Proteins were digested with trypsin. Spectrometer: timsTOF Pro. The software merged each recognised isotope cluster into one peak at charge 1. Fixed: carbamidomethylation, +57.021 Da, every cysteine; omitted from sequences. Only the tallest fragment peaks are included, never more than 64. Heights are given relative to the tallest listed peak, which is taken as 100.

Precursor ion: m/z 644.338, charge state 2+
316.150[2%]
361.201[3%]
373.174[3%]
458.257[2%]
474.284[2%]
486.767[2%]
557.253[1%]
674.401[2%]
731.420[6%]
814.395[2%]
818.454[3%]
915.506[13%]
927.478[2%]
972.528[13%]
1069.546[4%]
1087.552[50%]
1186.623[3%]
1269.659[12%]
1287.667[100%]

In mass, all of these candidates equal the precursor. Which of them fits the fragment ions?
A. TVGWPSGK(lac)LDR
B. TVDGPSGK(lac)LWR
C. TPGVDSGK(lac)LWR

B, sequence TVDGPSGK(lac)LWR. Count the b and y ions that match: 2 for A, 16 for B and 9 for C.

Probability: 0.90
Explained peaks: 316.15: b3; 361.20: y2; 373.17: b4; 458.26: y7^2+; 474.28: y3; 486.77: y8^2+; 557.25: b6; 674.40: y4; 731.42: y5; 814.40: b8; 818.45: y6; 915.51: y7; 927.48: b9; 972.53: y8; 1069.55: y9-H2O; 1087.55: y9; 1186.62: y10; 1287.67: prec